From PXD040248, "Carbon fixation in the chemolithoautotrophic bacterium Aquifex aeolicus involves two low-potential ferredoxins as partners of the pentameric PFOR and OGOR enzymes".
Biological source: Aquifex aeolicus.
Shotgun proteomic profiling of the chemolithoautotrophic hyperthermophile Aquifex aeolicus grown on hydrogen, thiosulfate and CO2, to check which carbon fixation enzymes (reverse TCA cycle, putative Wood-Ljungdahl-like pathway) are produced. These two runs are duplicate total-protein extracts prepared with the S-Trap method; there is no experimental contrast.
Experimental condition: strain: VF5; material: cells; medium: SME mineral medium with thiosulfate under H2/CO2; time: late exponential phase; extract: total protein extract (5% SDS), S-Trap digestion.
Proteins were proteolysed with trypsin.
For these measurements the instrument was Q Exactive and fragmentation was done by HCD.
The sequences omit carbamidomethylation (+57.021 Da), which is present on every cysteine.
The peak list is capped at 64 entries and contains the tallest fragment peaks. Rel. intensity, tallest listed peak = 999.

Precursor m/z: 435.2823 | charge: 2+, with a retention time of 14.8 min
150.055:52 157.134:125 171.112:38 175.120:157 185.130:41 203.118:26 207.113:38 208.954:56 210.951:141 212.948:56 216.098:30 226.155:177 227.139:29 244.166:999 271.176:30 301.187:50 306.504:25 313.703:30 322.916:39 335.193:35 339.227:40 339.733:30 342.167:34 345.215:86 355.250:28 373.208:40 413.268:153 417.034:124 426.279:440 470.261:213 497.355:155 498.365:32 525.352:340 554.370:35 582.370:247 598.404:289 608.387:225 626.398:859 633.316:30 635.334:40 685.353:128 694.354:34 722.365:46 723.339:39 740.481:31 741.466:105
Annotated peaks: y2 +PK (244.166) | y3 +T (345.215) | b3 +RVV (355.250) | b4 +A (426.279) | b5 +V (525.352) | b6 +T (626.398) | b6^2 (313.703) | y2-H2O (226.155) | y2-NH3 (227.139) | b6-H2O (608.387) | a5 (497.355) | a6 (598.404) | internal-VA (171.112)
Sequence: RVVAVTPK, high, 90%
Modifications: none
Chemical formula: C39H72N12O10
Calculated mass: 868.5494 Da
Error: +0.7 ppm
Intensity explained: 62%
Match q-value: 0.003
Organism: Aquifex aeolicus